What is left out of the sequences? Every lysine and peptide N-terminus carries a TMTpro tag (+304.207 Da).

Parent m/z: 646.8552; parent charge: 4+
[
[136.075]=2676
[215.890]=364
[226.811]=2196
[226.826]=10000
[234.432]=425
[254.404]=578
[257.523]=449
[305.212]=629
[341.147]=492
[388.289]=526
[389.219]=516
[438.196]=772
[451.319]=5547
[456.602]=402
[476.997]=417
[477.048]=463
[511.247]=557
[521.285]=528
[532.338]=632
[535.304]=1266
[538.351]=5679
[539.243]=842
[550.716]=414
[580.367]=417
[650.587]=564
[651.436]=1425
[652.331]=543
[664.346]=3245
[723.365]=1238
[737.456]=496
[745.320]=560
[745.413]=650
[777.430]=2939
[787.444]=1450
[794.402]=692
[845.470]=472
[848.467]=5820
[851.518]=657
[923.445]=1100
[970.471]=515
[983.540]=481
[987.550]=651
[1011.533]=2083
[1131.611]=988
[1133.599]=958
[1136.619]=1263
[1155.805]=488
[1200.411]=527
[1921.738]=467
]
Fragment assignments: [(451.319, "y1 +K"), (538.351, "y2 +S"), (651.436, "y3 +L"), (851.518, "y5 +AE"), (787.444, "y12²⁺"), (535.304, "b2 +TE"), (664.346, "b3 +E"), (777.430, "b4 +L"), (848.467, "b5 +A"), (1011.533, "b6 +Y"), (983.540, "a6"), (341.147, "PQD internal"), (438.196, "PPQD internal"), (539.243, "PPQDT internal"), (652.331, "PPQDTL internal"), (136.075, "Y immonium"), (305.212, "cleaved tag")]
Putative peptide: TEELAYPPQDTLAAELSK
Confidence: 0.99
Modified residues: only the fixed ones; Calculated mass: 2583.3929 Da; Precursor mass error: -0.5 ppm; Cleavages seen: 9 of 17; Protein: Putative transcriptional regulator (Bd3060, Q6MIT8); Position in protein: 88-105; Species: Bdellovibrio bacteriovorus; Neutral mass: 2583.392 Da; Order not shown by the fragments: T1-E2, P7-A13, A14-E15

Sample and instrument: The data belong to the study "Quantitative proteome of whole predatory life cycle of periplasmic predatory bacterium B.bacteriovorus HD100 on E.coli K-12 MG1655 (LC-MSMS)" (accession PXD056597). Sampled organism(s): Bdellovibrio bacteriovorus HD100. The sample: strain: HD100 and K-12 MG1655; material: cell pellet; genotype: wild type; medium: Ca/HEPES buffer. Digestion protease: trypsin. The instrument was Orbitrap Fusion Lumos.